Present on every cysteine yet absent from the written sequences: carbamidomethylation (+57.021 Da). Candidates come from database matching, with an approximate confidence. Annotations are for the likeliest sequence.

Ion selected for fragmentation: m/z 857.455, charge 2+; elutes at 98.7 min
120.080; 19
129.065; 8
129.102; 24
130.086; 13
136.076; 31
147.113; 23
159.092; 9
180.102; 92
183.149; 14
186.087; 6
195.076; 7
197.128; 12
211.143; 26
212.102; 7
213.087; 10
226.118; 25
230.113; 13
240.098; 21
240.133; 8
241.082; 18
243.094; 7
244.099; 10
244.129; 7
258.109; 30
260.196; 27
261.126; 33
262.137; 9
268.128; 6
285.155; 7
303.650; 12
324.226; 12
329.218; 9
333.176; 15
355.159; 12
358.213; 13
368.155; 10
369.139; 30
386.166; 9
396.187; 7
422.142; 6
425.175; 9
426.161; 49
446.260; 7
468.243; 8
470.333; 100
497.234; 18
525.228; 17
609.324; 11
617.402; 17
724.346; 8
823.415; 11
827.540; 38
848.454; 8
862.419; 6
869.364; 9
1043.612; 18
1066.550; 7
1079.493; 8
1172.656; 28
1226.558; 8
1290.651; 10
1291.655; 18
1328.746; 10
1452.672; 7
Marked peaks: imm. F (120.080) | y1-H2O (129.102) | y1-NH3 (130.086) | y1 (147.113) | int PL-CO (183.149) | int QG (186.087) | int PL (211.143) | a2 (230.113) | b2-H2O (240.098) | b2-NH3 (241.082) | b2 (258.109) | y2 (260.196) | int QGV (285.155) | int PIL (324.226) | int PLF (358.213) | b3-H2O (368.155) | b3-NH3 (369.139) | b3 (386.166) | b4-H2O (425.175) | b4-NH3 (426.161) | y4 (470.333) | b5-NH3 (525.228) | y5 (617.402) | y7 (827.540) | p-H2O++ (848.454) | b8-H2O (869.364) | y9 (1043.612) | b10-H2O (1079.493) | y10 (1172.656) | b11-H2O (1226.558) | y12 (1328.746)
Candidate peptides:
  QEQGVESEPLFPILK | 0.99
Modifications: none
Molecular formula: C78H124N18O25
Theoretical neutral mass: 1712.8985 Da
Explained intensity: 58%
Bond coverage: 9 of 14
Protein: Splicing factor Cactin (CACTIN, Q8WUQ7)
Residues: 470-484
Organism: Homo sapiens
Measured neutral mass: 1712.895 Da

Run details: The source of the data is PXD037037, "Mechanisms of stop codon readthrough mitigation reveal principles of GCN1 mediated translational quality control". Organisms in this study: Caenorhabditis elegans and Homo sapiens. Enzyme used for proteolysis: trypsin. Mass spectrometer Q Exactive HF, fragmentation HCD.